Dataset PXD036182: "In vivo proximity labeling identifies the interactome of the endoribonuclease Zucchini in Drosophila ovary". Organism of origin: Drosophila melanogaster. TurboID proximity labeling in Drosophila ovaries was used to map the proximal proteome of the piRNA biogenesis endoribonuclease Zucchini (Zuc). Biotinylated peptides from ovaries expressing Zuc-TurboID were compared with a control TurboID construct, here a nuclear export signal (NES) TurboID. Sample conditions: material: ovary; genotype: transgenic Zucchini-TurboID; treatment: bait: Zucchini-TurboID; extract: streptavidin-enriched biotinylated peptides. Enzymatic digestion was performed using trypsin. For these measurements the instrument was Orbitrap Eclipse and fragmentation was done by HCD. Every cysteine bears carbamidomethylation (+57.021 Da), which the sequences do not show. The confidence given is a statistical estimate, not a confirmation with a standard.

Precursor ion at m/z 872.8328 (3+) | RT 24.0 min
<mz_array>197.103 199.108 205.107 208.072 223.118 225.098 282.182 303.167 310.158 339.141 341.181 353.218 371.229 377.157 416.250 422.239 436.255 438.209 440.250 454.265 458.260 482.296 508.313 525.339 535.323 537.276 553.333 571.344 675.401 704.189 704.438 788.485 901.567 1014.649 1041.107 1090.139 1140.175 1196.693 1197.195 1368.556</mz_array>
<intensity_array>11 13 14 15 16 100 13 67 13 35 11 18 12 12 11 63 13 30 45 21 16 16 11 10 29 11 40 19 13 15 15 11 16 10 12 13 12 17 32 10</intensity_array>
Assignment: SHNVVESLHSKKQQILLSTQLVK - fairly confident, 90%
Mods: none
Monoisotopic mass: 2615.4759 Da
Precursor error: +0.3 ppm
Matched intensity: 37%
Neutral mass: 2615.477 Da
Fragment assignments: b2 at 225.10, b3 at 339.14, y21^2 iso1 at 1197.20, b4 at 438.21, y5-17 at 571.34, y21^2 at 1196.69, y8 at 901.57, y6 at 675.40, y19^2 at 1090.14, b5 at 537.28, y7 at 788.49, a2 at 197.10, y9 at 1014.65